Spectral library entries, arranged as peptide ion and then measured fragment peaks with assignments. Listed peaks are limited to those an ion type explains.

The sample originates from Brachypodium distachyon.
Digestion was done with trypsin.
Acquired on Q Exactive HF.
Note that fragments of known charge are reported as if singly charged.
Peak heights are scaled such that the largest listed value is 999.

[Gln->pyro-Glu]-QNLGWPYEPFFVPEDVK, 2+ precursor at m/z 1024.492
120.081 (rel. int. 82) "F immonium",
129.102 (rel. int. 156) "y1-H2O",
130.087 (rel. int. 49) "y1-NH3",
136.076 (rel. int. 59) "Y immonium",
147.113 (rel. int. 76) "y1",
159.092 (rel. int. 692) "W immonium",
216.115 (rel. int. 85) "int. GW-CO",
233.128 (rel. int. 180) "int. PY-CO",
244.109 (rel. int. 198) "int. GW",
246.182 (rel. int. 68) "y2",
261.123 (rel. int. 189) "int. PY",
311.171 (rel. int. 190) "a3",
339.166 (rel. int. 386) "b3",
342.129 (rel. int. 113) "int. PED",
361.207 (rel. int. 52) "y3",
390.166 (rel. int. 404) "int. PYE",
392.197 (rel. int. 155) "int. PFF",
396.188 (rel. int. 662) "b4",
441.197 (rel. int. 126) "int. VPED",
487.216 (rel. int. 69) "int. PYEP",
491.265 (rel. int. 169) "int. PFFV",
554.274 (rel. int. 221) "a5",
582.267 (rel. int. 366) "b5",
587.304 (rel. int. 999) "y5",
634.283 (rel. int. 50) "int. PYEPF",
686.375 (rel. int. 117) "y6",
781.352 (rel. int. 140) "int. PYEPFF",
833.434 (rel. int. 84) "y7",
1077.562 (rel. int. 508) "y9",
1206.610 (rel. int. 52) "y10",
1466.722 (rel. int. 680) "y12"
Reliability: 99%

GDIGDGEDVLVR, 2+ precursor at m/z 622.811
143.118 (rel. int. 53) "int. IG-CO",
145.061 (rel. int. 42) "a2",
158.092 (rel. int. 44) "y1-NH3",
159.077 (rel. int. 93) "int. GE-CO",
171.113 (rel. int. 74) "int. IG",
173.056 (rel. int. 99) "b2",
175.119 (rel. int. 388) "y1",
187.071 (rel. int. 49) "int. GE",
230.077 (rel. int. 84) "int. GDG",
258.146 (rel. int. 44) "a3",
274.187 (rel. int. 120) "y2",
286.141 (rel. int. 122) "b3",
387.272 (rel. int. 71) "y3",
458.187 (rel. int. 57) "b5",
486.339 (rel. int. 143) "y4",
601.369 (rel. int. 165) "y5",
730.412 (rel. int. 112) "y6",
787.433 (rel. int. 369) "y7",
902.456 (rel. int. 217) "y8",
941.468 (rel. int. 41) "y9-H2O",
959.478 (rel. int. 999) "y9"
Reliability: 99%

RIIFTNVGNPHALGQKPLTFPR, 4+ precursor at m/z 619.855
110.072 (rel. int. 38) "H immonium",
120.081 (rel. int. 113) "F immonium",
175.119 (rel. int. 61) "y1",
183.149 (rel. int. 103) "int. PL-CO",
211.144 (rel. int. 59) "int. PL",
235.119 (rel. int. 73) "int. PH",
255.145 (rel. int. 39) "y2-NH3",
272.172 (rel. int. 30) "y2",
383.277 (rel. int. 48) "b3",
419.242 (rel. int. 73) "y3",
520.288 (rel. int. 291) "y4",
530.346 (rel. int. 82) "b4",
604.319 (rel. int. 38) "int. PHALGQ",
614.370 (rel. int. 59) "y11²⁺",
631.389 (rel. int. 31) "b5",
633.372 (rel. int. 150) "y5",
712.415 (rel. int. 32) "y6-H2O",
730.423 (rel. int. 999) "y6",
745.433 (rel. int. 403) "b6",
745.910 (rel. int. 40) "b14²⁺",
844.495 (rel. int. 38) "b7",
901.521 (rel. int. 73) "b8",
987.578 (rel. int. 27) "a9",
998.533 (rel. int. 191) "b9-NH3",
1015.570 (rel. int. 241) "b9",
1043.591 (rel. int. 41) "y9",
1221.683 (rel. int. 47) "a11",
1227.717 (rel. int. 35) "y11",
1228.722 (rel. int. 45) "y11 13C",
1232.656 (rel. int. 60) "b11-NH3",
1249.680 (rel. int. 107) "b11",
1320.719 (rel. int. 120) "b12",
1364.776 (rel. int. 58) "y12",
1433.805 (rel. int. 68) "b13",
1461.834 (rel. int. 62) "y13",
1618.887 (rel. int. 99) "b15",
1632.903 (rel. int. 90) "y15"
Reliability: 99%